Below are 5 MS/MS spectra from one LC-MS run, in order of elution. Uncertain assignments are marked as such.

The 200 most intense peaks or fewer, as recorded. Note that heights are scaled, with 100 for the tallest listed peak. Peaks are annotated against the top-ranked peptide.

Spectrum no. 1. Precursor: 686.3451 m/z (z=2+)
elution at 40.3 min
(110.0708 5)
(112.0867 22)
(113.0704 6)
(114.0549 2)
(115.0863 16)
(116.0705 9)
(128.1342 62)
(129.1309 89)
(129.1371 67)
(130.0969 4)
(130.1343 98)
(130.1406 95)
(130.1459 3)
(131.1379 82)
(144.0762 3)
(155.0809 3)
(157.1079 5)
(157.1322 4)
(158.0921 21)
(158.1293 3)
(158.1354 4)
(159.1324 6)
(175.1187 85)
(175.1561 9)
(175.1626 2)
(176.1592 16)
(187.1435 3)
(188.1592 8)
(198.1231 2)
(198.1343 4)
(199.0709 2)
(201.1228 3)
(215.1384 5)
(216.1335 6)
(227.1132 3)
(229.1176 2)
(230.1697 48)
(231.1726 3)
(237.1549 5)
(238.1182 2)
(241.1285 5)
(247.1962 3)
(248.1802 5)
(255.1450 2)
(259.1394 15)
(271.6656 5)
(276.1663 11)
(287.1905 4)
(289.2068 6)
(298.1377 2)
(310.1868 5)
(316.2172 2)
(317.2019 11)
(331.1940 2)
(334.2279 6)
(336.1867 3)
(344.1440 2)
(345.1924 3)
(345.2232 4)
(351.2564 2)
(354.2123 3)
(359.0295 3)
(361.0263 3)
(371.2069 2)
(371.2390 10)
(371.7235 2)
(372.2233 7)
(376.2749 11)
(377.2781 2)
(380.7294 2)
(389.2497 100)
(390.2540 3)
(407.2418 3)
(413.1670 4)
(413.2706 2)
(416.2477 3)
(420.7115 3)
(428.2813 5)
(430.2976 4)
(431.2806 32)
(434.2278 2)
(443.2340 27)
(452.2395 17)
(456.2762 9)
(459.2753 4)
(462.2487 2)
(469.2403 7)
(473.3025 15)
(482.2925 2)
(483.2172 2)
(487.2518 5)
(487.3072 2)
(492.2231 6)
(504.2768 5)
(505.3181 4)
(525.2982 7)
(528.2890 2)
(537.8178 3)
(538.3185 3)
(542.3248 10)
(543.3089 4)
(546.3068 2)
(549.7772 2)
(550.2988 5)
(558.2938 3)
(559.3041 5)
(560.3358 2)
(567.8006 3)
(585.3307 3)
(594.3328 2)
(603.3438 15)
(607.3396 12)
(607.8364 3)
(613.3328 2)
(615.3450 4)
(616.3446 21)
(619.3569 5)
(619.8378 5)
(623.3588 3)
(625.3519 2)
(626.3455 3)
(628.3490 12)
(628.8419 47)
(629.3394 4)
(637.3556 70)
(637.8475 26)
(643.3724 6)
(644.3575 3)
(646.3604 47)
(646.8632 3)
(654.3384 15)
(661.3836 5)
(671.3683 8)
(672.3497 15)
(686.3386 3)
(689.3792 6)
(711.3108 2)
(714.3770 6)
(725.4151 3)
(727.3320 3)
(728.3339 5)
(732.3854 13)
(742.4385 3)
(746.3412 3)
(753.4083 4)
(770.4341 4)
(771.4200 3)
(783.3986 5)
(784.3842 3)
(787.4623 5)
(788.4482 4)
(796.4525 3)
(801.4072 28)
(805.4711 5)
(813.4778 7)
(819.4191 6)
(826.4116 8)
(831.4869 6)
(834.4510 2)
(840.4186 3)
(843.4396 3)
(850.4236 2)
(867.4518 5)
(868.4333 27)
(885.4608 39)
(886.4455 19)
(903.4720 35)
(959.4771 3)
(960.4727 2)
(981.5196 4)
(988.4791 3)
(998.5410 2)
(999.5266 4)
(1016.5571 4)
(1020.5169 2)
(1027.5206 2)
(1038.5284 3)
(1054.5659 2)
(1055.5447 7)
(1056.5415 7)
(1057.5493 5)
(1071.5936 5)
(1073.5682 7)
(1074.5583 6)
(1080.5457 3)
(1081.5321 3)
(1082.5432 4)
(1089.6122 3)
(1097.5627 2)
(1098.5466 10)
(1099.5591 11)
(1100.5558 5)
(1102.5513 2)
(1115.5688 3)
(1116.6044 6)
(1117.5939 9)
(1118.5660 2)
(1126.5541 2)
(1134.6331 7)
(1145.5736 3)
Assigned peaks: 175.12 (y1), 276.17 (y2), 389.25 (y3), 504.28 (y4), 603.34 (y5), 732.39 (y6), 317.20 (b1), 473.30 (b2), 492.22 (b6^2), 157.11 (y1-H2O), 158.09 (y1-NH3), 259.14 (y2-NH3), 371.24 (y3-H2O), 372.22 (y3-NH3), 487.25 (y4-NH3), 585.33 (y5-H2O), 714.38 (y6-H2O), 801.41 (y7-H3PO4), 456.28 (b2-NH3), 542.32 (b3-H3PO4), 671.37 (b4-H3PO4), 336.19 (b4-H3PO4^2), 770.43 (b5-H3PO4), 885.46 (b6-H3PO4), 443.23 (b6-H3PO4^2), 483.22 (b6-H2O^2), 998.54 (b7-H3PO4), 550.30 (b8-H3PO4^2), 289.21 (a1), 637.36 (precursor-H3PO4^2), 187.14 (int. LT-CO), 201.12 (int. EV-CO), 215.14 (int. LT), 229.12 (int. EV), 344.14 (int. EVD), 112.09 (imm. R-NH3), 230.17 (cleaved tag), 128.13 (reporter), 129.13 (reporter), 129.14 (reporter), 130.13 (reporter), 130.14 (reporter), 130.15 (reporter), 131.14 (reporter), 231.17 (cleaved tag M+1), 390.25 (y3 M+1)
Possible identities:
1. (+229.16)-SRS(+79.97)EVDLTR, confident, 99%

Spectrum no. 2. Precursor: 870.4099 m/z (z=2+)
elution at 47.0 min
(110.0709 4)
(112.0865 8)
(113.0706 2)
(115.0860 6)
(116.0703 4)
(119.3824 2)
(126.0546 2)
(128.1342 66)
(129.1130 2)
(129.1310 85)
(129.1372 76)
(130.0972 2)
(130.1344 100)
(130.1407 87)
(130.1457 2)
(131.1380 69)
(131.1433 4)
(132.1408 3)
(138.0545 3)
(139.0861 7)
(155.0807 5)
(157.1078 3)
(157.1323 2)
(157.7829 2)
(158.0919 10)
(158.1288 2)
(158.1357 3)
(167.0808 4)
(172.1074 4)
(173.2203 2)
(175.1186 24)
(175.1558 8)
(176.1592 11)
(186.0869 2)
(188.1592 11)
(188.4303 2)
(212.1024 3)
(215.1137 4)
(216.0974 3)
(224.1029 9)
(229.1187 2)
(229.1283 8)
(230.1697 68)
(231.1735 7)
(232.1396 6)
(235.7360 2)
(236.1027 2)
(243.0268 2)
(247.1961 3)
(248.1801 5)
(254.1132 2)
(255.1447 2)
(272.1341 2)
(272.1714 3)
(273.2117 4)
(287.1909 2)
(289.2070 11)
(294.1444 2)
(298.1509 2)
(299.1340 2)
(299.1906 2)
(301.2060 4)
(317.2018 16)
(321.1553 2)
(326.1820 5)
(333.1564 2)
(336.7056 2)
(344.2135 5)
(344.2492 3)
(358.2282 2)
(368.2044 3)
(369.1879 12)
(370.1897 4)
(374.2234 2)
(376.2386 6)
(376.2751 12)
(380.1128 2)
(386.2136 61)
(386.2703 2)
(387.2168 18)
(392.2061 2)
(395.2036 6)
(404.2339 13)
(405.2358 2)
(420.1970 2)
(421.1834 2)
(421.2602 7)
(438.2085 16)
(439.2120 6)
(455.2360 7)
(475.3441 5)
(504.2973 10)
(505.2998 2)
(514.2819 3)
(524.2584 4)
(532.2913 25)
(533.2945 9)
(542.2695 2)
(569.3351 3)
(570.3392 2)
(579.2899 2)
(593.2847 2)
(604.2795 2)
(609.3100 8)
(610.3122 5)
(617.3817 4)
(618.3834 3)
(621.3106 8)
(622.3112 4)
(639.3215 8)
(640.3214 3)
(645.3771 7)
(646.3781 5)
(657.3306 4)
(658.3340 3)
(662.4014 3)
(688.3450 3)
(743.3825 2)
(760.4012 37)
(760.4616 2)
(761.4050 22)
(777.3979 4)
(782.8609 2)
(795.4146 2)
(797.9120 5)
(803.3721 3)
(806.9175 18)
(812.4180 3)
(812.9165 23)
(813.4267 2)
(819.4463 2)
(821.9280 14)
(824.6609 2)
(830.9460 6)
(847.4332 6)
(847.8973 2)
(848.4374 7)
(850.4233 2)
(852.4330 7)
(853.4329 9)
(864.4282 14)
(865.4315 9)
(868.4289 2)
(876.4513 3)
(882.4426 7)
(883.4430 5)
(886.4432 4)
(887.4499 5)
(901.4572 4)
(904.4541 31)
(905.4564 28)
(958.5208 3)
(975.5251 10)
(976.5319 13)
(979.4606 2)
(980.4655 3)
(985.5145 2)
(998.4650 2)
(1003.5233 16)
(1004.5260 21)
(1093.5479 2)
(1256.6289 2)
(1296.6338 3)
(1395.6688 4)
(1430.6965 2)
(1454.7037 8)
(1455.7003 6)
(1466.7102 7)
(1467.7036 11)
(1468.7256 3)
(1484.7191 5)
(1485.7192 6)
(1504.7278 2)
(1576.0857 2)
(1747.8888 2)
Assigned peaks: 175.12 (y1), 232.14 (y2), 386.21 (y4), 317.20 (b1), 404.23 (b2), 532.29 (b3), 645.38 (b4), 760.40 (b5), 847.43 (b6), 904.45 (b7), 1003.52 (b8), 157.11 (y1-H2O), 158.09 (y1-NH3), 215.11 (y2-NH3), 272.13 (y3-NH3), 368.20 (y4-H2O), 369.19 (y4-NH3), 455.24 (y5-H3PO4), 542.27 (y6-H3PO4), 639.32 (y7-H3PO4), 795.41 (y9-H3PO4), 882.44 (y10-H3PO4), 514.28 (b3-H2O), 743.38 (b5-NH3), 886.44 (b7-H2O), 985.51 (b8-H2O), 1256.63 (b11-H3PO4), 289.21 (a1), 376.24 (a2), 504.30 (a3), 617.38 (a4), 975.53 (a8), 212.10 (int. PGG), 112.09 (imm. R-NH3), 129.11 (imm. R), 230.17 (cleaved tag), 128.13 (reporter), 129.13 (reporter), 129.14 (reporter), 130.13 (reporter), 130.14 (reporter), 130.15 (reporter), 131.14 (reporter), 131.14 (reporter), 132.14 (reporter M+1), 231.17 (cleaved tag M+1), 370.19 (y4-NH3 M+1), 387.22 (y4 M+1), 405.24 (b2 M+1), 505.30 (a3 M+1), 533.29 (b3 M+1), 618.38 (a4 M+1), 640.32 (y7-H3PO4 M+1), 646.38 (b4 M+1), 761.41 (b5 M+1), 883.44 (y10-H3PO4 M+1), 905.46 (b7 M+1), 976.53 (a8 M+1)
Possible identities:
1. (+229.16)-SSQLDSGVPSS(+79.97)PGGR, fairly confident, 95%

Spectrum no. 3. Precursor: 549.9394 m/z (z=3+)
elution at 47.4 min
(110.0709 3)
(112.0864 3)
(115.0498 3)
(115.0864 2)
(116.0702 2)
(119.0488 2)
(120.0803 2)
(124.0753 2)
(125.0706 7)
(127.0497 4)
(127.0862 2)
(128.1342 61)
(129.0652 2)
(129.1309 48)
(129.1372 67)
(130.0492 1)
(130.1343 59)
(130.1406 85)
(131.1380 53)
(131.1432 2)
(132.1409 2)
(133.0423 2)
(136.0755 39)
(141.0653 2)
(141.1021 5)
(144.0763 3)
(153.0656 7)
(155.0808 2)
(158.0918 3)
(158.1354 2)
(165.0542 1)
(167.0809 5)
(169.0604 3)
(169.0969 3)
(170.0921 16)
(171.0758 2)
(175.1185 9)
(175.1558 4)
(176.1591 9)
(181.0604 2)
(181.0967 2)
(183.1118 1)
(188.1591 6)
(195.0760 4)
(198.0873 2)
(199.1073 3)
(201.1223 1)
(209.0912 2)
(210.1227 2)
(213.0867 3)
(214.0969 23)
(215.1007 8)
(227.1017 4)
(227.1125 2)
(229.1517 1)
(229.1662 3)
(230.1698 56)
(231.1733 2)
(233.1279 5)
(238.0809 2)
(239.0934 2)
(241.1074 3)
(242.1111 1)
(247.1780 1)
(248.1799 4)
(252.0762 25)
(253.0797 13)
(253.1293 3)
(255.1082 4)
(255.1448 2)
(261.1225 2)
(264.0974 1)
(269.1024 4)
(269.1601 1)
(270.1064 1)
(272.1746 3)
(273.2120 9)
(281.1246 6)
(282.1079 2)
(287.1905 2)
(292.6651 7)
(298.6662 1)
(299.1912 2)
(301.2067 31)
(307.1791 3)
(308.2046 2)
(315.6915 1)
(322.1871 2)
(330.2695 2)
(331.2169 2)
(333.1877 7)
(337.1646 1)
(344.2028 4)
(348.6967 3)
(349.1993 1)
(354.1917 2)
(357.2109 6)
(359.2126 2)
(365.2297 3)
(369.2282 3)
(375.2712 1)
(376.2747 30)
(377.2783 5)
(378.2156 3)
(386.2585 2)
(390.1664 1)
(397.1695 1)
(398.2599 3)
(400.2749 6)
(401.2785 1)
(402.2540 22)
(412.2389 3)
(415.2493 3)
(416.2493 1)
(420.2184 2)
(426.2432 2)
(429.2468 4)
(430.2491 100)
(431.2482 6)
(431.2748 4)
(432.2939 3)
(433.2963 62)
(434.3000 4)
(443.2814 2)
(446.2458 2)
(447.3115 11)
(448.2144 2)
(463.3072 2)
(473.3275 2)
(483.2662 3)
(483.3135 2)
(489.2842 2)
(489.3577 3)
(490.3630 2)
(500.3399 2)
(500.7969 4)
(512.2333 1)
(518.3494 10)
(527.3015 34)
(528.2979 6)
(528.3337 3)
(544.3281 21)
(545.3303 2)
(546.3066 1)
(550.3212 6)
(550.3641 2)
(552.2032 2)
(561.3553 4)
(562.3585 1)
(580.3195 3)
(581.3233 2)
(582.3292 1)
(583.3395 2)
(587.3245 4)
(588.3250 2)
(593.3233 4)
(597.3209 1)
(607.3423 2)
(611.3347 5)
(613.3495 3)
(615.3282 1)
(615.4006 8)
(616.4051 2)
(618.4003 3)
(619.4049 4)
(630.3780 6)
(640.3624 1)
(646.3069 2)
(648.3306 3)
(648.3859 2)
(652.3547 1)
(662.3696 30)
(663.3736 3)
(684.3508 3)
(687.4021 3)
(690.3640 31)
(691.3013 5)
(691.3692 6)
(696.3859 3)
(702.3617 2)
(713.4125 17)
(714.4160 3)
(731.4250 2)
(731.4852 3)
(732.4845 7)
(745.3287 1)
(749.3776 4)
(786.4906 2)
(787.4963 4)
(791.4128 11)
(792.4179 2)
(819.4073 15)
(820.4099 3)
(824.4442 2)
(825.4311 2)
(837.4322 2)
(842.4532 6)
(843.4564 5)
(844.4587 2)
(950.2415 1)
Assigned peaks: 376.27 (y1), 433.30 (y2), 561.36 (y3), 301.21 (b1), 430.25 (b2), 527.30 (b3), 690.36 (b4), 819.41 (b5), 544.33 (y3-NH3), 630.38 (y4-H3PO4), 315.69 (y4-H3PO4^2), 731.43 (y5-H3PO4), 412.24 (b2-H2O), 273.21 (a1), 402.25 (a2), 662.37 (a4), 791.41 (a5), 199.11 (int. EP-CO), 209.09 (int. EP-H2O), 227.10 (int. EP), 233.13 (int. PY-CO), 261.12 (int. PY), 390.17 (int. EPY), 136.08 (imm. Y), 230.17 (cleaved tag), 128.13 (reporter), 129.13 (reporter), 129.14 (reporter), 130.13 (reporter), 130.14 (reporter), 131.14 (reporter), 131.14 (reporter), 132.14 (reporter M+1), 231.17 (cleaved tag M+1), 377.28 (y1 M+1), 431.25 (b2 M+1), 434.30 (y2 M+1), 545.33 (y3-NH3 M+1), 562.36 (y3 M+1), 663.37 (a4 M+1), 691.37 (b4 M+1), 792.42 (a5 M+1), 820.41 (b5 M+1)
Possible identities:
1. (+229.16)-AEPYETS(+79.97)QGK(+229.16), leaning, 80%
2. (+229.16)-AEPYET(+79.97)SQGK(+229.16), doubtful, 20%

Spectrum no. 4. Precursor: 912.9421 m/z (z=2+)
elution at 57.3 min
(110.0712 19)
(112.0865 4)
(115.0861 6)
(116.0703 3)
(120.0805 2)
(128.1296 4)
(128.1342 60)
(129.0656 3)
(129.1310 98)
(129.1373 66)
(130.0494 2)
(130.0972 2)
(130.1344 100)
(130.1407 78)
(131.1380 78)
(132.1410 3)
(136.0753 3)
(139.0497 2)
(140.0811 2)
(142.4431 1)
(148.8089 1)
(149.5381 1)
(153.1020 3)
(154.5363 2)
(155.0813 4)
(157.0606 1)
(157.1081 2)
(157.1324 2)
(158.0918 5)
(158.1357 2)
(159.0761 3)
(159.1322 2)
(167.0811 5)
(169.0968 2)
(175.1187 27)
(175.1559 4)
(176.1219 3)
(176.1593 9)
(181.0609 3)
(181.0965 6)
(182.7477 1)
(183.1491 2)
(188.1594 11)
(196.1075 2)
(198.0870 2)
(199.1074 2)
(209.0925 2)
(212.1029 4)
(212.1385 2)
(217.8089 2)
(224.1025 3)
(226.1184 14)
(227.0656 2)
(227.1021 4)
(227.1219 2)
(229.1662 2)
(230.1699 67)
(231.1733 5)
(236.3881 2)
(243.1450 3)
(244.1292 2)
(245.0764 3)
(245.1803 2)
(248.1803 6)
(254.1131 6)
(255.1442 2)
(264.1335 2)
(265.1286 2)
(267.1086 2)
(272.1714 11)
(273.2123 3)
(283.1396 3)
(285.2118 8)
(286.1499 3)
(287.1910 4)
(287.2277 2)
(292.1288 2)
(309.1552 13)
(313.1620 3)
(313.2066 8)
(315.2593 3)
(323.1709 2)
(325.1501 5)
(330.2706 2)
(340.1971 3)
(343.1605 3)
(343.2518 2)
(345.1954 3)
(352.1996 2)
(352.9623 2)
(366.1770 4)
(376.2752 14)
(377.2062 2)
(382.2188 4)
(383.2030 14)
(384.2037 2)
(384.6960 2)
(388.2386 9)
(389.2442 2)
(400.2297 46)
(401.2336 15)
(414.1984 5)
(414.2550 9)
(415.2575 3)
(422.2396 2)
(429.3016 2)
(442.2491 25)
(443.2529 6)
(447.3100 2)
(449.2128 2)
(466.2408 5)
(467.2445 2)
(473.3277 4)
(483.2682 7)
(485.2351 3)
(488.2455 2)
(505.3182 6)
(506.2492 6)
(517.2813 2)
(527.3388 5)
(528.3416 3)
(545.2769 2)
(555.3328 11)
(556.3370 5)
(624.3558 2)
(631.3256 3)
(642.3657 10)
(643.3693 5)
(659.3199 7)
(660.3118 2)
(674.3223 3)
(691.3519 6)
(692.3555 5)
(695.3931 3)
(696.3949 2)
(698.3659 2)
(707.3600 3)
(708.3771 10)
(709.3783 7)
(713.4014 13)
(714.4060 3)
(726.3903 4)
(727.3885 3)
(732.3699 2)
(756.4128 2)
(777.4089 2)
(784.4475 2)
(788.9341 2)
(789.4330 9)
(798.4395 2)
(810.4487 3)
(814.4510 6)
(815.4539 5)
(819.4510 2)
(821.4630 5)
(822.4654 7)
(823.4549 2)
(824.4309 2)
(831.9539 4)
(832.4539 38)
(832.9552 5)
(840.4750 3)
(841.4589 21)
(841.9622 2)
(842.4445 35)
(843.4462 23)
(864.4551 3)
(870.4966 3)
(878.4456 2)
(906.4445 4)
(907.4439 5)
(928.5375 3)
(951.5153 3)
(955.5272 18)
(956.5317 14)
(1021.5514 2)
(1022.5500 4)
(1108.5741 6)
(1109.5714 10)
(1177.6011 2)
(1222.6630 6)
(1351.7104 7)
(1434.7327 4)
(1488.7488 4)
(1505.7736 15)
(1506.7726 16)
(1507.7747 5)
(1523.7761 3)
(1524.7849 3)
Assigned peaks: 175.12 (y1), 400.23 (y3), 660.31 (y11^2), 377.21 (b1), 506.25 (b2), 777.41 (b5), 906.44 (b6), 157.11 (y1-H2O), 158.09 (y1-NH3), 286.15 (y2-NH3), 382.22 (y3-H2O), 383.20 (y3-NH3), 483.27 (y4-H3PO4), 708.38 (y6-H3PO4), 821.46 (y7-H3PO4), 1021.55 (y9-H3PO4), 1108.57 (y10-H3PO4), 442.25 (b2-CH4SO), 488.25 (b2-H2O), 555.33 (b3-CH4SO), 642.37 (b4-CH4SO), 713.40 (b5-CH4SO), 842.44 (b6-CH4SO), 955.53 (b7-CH4SO), 878.45 (a6), 112.09 (imm. R-NH3), 230.17 (cleaved tag), 128.13 (reporter), 128.13 (reporter), 129.13 (reporter), 129.14 (reporter), 130.13 (reporter), 130.14 (reporter), 131.14 (reporter), 132.14 (reporter M+1), 176.12 (y1 M+1), 231.17 (cleaved tag M+1), 384.20 (y3-NH3 M+1), 401.23 (y3 M+1), 443.25 (b2-CH4SO M+1), 556.34 (b3-CH4SO M+1), 643.37 (b4-CH4SO M+1), 709.38 (y6-H3PO4 M+1), 714.41 (b5-CH4SO M+1), 843.45 (b6-CH4SO M+1), 956.53 (b7-CH4SO M+1)
Possible identities:
1. (+229.16)-M(+15.99)EISAELPQT(+79.97)PQR, confident, 99%

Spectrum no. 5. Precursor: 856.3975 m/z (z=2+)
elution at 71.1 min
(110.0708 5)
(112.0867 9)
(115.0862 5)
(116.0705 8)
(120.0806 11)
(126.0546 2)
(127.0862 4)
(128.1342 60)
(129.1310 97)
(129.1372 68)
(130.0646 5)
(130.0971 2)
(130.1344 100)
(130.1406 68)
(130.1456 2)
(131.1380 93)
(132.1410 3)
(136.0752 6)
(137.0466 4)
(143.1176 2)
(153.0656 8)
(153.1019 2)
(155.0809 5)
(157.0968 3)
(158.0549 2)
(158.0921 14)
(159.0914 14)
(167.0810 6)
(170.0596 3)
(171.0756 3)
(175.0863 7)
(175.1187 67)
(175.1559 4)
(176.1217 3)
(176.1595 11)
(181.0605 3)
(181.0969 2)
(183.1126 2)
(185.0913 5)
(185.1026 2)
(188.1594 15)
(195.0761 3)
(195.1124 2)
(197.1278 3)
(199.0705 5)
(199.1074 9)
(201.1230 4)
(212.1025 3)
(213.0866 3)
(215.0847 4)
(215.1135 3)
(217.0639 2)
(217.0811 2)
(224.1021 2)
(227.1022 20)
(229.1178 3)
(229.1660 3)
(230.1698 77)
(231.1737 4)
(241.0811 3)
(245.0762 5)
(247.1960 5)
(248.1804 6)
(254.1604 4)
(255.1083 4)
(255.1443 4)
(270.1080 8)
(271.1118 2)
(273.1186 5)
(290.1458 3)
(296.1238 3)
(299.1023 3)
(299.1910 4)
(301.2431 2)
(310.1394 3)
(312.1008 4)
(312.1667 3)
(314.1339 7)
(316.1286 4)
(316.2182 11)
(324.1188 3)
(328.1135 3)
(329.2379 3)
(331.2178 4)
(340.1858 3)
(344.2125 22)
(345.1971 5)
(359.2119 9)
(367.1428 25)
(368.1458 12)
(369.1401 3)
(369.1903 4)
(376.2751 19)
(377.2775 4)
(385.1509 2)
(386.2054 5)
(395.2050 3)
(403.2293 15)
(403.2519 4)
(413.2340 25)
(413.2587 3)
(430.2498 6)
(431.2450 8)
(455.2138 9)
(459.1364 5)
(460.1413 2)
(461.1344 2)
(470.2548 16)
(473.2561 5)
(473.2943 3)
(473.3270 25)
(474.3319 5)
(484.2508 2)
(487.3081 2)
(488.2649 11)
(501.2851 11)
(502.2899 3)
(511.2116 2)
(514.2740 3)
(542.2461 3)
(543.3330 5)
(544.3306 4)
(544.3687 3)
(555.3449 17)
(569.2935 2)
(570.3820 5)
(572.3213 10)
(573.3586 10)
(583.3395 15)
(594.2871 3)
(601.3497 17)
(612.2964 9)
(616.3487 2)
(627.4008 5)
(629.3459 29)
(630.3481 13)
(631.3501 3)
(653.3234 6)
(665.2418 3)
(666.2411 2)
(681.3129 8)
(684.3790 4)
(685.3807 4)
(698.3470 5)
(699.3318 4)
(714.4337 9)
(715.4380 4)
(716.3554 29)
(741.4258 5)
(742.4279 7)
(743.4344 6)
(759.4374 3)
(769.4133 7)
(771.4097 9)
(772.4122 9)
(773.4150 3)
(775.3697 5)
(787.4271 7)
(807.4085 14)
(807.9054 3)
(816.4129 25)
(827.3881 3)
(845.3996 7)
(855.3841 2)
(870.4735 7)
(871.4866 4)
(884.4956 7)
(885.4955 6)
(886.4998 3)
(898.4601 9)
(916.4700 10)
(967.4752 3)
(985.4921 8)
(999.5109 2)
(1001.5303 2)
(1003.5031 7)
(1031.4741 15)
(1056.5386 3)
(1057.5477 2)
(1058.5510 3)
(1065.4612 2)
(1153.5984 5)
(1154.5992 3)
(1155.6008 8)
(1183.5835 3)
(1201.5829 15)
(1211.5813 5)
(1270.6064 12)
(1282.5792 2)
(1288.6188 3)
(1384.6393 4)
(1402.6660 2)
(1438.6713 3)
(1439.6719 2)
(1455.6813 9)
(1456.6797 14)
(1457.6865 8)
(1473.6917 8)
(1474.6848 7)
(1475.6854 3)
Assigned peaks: 175.12 (y1), 290.15 (y2), 403.23 (y3), 716.36 (y6), 845.40 (y7), 1031.47 (y8), 1201.58 (y10), 344.21 (b1), 511.21 (b2), 681.31 (b4), 158.09 (y1-NH3), 273.12 (y2-NH3), 386.21 (y3-NH3), 612.30 (y5-NH3), 698.35 (y6-H2O), 699.33 (y6-NH3), 827.39 (y7-H2O), 1270.61 (y11-H3PO4), 413.23 (b2-H3PO4), 470.25 (b3-H3PO4), 583.34 (b4-H3PO4), 769.41 (b5-H3PO4), 898.46 (b6-H3PO4), 985.49 (b7-H3PO4), 1065.46 (b7-H2O), 1211.58 (b9-H3PO4), 316.22 (a1), 653.32 (a4), 807.41 (precursor-H3PO4^2), 296.12 (int. ESP-H2O), 314.13 (int. ESP), 340.19 (int. PEL), 455.21 (int. PELD), 112.09 (imm. R-NH3), 159.09 (imm. W), 230.17 (cleaved tag), 128.13 (reporter), 129.13 (reporter), 129.14 (reporter), 130.13 (reporter), 130.14 (reporter), 130.15 (reporter), 131.14 (reporter), 132.14 (reporter M+1), 176.12 (y1 M+1), 231.17 (cleaved tag M+1), 807.91 (precursor-H3PO4^2 M+1)
Possible identities:
1. (+229.16)-NS(+79.97)GIWESPELDR, confident, 99%

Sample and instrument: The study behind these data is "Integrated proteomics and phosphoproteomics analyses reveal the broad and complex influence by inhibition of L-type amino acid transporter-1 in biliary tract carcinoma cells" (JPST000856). Species of origin: Homo sapiens. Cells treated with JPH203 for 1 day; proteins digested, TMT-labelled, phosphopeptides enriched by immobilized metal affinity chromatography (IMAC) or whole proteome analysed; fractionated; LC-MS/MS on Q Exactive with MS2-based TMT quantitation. Sample conditions: strain: KKU-100; material: biliary tract cancer cells; extract: IMAC phosphopeptide enrichment. Digestion was done with trypsin. Instrument | Q Exactive.